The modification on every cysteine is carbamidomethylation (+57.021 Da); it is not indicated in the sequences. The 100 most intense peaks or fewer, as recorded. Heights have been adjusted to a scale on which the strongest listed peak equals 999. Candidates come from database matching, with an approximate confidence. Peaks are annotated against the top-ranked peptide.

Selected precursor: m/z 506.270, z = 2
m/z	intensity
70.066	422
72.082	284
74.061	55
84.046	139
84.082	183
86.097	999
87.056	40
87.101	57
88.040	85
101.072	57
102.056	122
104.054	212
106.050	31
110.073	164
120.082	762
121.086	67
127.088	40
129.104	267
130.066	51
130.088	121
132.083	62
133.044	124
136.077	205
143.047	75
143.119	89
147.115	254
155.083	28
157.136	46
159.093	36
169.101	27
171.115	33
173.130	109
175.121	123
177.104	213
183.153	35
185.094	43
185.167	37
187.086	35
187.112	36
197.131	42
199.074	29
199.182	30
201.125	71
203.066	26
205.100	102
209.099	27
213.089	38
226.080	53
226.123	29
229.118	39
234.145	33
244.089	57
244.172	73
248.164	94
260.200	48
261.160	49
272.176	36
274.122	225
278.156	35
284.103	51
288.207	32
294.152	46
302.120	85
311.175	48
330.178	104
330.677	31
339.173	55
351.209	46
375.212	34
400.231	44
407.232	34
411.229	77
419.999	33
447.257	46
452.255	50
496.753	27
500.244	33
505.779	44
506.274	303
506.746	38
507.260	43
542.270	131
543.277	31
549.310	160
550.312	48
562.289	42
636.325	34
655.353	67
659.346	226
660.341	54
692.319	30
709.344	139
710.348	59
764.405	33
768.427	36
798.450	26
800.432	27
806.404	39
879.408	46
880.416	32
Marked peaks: 147.115 is y1 +K, 248.164 is y2 +T, 411.229 is y3 +Y, 542.270 is y4 +M, 655.353 is y5 +L, 768.427 is y6 +L, 129.104 is y1-H2O, 130.088 is y1-NH3, 226.080 is b2-H2O, 339.173 is b3-H2O, 452.255 is b4-H2O, 102.056 is a1, 74.061 is immonium T, 84.046 is immonium E-H2O, 84.082 is immonium K-NH3, 86.097 is immonium L/I, 87.056 is immonium N, 104.054 is immonium M, 136.077 is immonium Y, 87.101 is immonium L/I 13C, 543.277 is y4 13C
Top candidate: ENLLMYTK 95%
Modified residues: none
Intensity explained: 34%
Cleavages seen: 6 of 7
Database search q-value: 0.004
From protein: Sphingomyelin phosphodiesterase 4 (SMPD4, Q9NXE4)
Protein's organism: Homo sapiens
Cleavage: one end was not made by the enzyme
Residues whose order the peaks leave open: E1-N2

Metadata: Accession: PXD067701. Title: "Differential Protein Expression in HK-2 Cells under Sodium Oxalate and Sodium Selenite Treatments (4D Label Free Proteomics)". The sample was obtained from Homo sapiens. Conditions of this sample: strain: HK-2; material: cells. Digest: trypsin. The spectra come from Q Exactive, and fragmentation was by HCD.